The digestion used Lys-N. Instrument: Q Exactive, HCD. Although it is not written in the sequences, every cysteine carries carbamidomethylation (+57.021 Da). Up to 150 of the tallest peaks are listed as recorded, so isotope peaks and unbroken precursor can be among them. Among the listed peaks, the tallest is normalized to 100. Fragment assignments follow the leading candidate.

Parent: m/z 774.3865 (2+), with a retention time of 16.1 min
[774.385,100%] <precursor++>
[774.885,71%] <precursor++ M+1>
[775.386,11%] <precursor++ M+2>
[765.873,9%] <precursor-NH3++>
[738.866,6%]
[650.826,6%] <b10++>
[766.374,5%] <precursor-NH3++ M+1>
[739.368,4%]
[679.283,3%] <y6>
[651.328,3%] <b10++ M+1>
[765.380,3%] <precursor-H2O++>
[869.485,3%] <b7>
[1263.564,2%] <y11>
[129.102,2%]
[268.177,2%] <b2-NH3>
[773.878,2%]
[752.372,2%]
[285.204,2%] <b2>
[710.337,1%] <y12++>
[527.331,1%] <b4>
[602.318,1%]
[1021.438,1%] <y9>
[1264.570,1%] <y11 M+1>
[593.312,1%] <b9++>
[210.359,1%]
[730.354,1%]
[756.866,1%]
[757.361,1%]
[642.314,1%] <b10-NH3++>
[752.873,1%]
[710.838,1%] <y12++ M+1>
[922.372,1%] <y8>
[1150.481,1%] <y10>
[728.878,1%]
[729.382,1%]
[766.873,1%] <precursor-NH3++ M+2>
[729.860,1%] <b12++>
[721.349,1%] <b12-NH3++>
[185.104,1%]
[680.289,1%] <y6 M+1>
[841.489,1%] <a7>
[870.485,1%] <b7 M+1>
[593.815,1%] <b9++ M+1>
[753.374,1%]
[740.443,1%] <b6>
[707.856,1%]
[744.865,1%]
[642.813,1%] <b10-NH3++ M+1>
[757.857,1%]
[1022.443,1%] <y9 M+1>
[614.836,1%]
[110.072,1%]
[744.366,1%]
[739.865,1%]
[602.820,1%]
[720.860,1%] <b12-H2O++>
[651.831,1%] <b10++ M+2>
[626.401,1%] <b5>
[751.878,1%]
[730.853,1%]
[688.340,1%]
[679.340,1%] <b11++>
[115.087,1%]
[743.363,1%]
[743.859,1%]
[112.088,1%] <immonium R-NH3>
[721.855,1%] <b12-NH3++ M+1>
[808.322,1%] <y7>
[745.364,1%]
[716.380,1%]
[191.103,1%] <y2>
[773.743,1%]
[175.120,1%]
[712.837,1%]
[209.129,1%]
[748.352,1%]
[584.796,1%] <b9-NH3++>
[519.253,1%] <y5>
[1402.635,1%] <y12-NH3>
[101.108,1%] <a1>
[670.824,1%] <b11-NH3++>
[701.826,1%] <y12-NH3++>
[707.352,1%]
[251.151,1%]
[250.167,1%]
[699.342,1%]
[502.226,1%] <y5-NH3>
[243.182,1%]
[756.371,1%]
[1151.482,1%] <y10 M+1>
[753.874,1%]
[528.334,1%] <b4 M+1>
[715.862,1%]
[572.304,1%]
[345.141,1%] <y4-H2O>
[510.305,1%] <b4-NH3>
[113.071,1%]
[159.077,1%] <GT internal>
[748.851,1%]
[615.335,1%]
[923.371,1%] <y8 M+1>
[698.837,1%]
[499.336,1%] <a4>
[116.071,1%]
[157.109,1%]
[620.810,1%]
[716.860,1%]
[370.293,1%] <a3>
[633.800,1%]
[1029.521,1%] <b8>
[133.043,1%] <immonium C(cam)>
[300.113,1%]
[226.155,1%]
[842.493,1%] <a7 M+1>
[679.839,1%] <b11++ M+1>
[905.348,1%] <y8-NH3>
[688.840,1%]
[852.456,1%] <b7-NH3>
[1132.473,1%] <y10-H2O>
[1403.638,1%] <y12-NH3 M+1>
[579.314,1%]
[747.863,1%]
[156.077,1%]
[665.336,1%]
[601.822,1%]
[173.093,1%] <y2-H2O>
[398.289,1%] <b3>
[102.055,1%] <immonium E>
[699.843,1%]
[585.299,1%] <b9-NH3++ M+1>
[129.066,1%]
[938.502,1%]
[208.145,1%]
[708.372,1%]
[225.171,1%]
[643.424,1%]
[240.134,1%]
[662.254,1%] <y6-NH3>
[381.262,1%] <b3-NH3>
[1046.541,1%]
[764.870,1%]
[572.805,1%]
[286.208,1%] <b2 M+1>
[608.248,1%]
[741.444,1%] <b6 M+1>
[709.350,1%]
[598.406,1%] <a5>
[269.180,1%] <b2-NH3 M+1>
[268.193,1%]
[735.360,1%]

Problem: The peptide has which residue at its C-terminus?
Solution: Residue: alanine (A).

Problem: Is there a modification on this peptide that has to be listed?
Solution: Modifications to report: none.

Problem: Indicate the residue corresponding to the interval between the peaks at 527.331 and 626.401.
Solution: That is a gap of 99.070, so it matches valine (V) (residue mass 99.068).

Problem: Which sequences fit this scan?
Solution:
1. KRIEVNECRDGTA [0.99]

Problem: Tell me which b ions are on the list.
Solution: b2, b3, b4, b5, b6, b7, b8, b9, b10, b11 and b12.

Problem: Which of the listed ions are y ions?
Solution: y2, y5, y6, y7, y8, y9, y10, y11 and y12.

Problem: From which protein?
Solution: Adhesion protein 1 (A0A411ACX2), residues 4125 to 4137; the same sequence is also encoded elsewhere (other genes: 5).